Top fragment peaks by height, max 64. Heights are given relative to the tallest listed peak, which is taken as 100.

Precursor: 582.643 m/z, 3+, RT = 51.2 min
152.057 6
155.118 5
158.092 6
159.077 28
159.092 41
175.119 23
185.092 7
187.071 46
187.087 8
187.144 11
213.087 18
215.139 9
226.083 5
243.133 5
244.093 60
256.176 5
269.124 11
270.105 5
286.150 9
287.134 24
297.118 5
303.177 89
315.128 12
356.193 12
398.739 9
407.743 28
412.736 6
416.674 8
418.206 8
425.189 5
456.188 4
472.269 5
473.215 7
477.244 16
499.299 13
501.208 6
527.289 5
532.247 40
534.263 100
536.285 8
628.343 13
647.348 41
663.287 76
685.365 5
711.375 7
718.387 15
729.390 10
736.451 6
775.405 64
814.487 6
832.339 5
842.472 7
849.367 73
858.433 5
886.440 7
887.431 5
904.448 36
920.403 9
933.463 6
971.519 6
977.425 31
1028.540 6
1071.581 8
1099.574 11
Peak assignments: 175.119 is y1 | 477.244 is y4 | 534.263 is y5 | 647.348 is y6 | 718.387 is y7 | 775.405 is y8 | 904.448 is y9 | 256.176 is b2 | 499.299 is b4 | 628.343 is b5 | 729.390 is b6 | 842.472 is b7 | 971.519 is b8 | 1028.540 is b9 | 1099.574 is b10 | 158.092 is y1-NH3 | 886.440 is y9-H2O | 711.375 is b6-H2O | 356.193 is b6-H2O++ | 412.736 is b7-H2O++ | 1071.581 is a10
Suggested sequence: RVKDETLEGAIGSQSR, probability 0.99
Theoretical neutral mass: 1744.9068 Da; Bonds covered: 11 of 15; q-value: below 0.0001; Measured neutral mass: 1744.907 Da
Looks chimeric with: GEGAWMNDQR (2+, m/z 582.25): 187.071 is b2 | 244.093 is b3 | 303.177 is y2 | 315.128 is b4 | 418.206 is y3 | 501.208 is b5 | 532.247 is y4 | 663.287 is y5 | 849.367 is y6 | 920.403 is y7 | 977.425 is y8

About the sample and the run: The study's record names Alteromonas macleodii and Ruegeria pomeroyi DSS-3. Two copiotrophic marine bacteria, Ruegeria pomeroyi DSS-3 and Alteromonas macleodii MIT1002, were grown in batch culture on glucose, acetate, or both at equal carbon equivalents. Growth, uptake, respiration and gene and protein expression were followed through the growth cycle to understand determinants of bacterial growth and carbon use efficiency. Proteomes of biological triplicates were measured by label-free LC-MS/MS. The proteins were cleaved with trypsin. Spectra from Orbitrap Fusion.